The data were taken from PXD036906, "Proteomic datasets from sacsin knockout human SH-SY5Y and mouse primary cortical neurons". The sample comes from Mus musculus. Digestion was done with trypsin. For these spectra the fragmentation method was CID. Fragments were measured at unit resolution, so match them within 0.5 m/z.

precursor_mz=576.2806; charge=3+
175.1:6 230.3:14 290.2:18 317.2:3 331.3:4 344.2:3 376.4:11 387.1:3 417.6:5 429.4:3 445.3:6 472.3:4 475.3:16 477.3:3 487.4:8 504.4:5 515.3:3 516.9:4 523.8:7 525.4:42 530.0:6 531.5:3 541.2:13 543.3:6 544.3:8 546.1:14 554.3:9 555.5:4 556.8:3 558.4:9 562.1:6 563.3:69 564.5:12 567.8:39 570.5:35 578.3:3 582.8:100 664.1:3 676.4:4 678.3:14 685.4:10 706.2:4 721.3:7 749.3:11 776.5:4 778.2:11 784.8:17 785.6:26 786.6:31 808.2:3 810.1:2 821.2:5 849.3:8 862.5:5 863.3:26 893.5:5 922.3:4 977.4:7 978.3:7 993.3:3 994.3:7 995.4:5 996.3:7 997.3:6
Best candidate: [+229.1629]-SMDDRDNC[+57.0215]QK[+229.1629]
Estimated confidence: 0.99
Chemical formula: C62[13C]8H117N19[15N]2O25S2
Share of listed intensity explained: 44%
Taxon: Mus musculus
Neutral mass: 1725.820 Da
Assignments: y7(2+) 582.8; b3 563.3; y6(2+) 525.4; p-H2O(3+) 570.5; b6(2+) 475.3; b4 678.3; b3 13C 564.5; y1 376.4; y4 778.2; y5 893.5; y2 504.4; b9(2+) 676.4; b1 317.2